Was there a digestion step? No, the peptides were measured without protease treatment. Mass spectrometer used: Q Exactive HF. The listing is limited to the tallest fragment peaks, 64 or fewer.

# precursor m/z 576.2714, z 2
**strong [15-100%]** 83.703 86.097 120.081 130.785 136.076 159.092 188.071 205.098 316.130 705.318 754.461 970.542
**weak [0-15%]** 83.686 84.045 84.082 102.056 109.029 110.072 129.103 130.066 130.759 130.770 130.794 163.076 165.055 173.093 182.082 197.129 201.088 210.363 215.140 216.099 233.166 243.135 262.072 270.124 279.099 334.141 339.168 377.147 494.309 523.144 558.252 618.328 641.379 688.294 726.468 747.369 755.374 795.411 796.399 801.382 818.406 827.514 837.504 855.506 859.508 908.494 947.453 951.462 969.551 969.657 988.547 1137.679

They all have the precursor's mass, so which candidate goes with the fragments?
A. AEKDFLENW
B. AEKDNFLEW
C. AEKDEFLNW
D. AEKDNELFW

B - AEKDNFLEW. Compare the matched b and y ions: 4 for A, 8 for B, 4 for C and 5 for D.

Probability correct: 99%
Peak assignments:
- 205.098: y1
- 334.141: y2
- 951.462: y7
- 201.088: b2
- 558.252: b5
- 705.318: b6
- 818.406: b7
- 947.453: b8
- 316.130: y2-H2O
- 688.294: b6-NH3
- 801.382: b7-NH3
- 173.093: a2
- 377.147: DNF internal
- 84.045: Imm-E-H2O
- 84.082: Imm-K-NH3
- 86.097: Imm-L/I
- 102.056: Imm-E
- 120.081: Imm-F
- 159.092: Imm-W